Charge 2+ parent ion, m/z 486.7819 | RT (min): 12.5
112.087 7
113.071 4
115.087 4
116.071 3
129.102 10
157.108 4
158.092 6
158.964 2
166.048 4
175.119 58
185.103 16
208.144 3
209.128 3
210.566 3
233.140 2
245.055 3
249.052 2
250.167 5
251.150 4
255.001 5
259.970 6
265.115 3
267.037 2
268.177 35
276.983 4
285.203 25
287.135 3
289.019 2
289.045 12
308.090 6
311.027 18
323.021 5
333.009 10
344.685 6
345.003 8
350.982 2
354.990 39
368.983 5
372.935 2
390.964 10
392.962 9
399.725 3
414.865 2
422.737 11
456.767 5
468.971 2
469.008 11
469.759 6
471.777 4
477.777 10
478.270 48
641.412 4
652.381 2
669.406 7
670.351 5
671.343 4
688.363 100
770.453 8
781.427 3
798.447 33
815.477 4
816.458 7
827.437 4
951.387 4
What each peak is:
m/z 175.119: y1
m/z 688.363: y6
m/z 344.685: y6++
m/z 422.737: y7++
m/z 285.203: b2
m/z 669.406: b6
m/z 798.447: b7
m/z 399.725: b7++
m/z 157.108: y1-H2O
m/z 158.092: y1-NH3
m/z 287.135: y2-NH3
m/z 670.351: y6-H2O
m/z 671.343: y6-NH3
m/z 827.437: y7-NH3
m/z 268.177: b2-NH3
m/z 652.381: b6-NH3
m/z 781.427: b7-NH3
m/z 641.412: a6
m/z 770.453: a7
m/z 477.777: p-H2O++
m/z 478.270: p-NH3++
m/z 112.087: imm. R-NH3
Peptide call: KRALEAER 0.55 / RKPSLSER 0.05 / something else 0.40
Measured neutral mass: 971.549 Da

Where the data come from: organism=Mus musculus. Proteins were proteolysed with trypsin. Note that the data were acquired on Q Exactive with HCD fragmentation.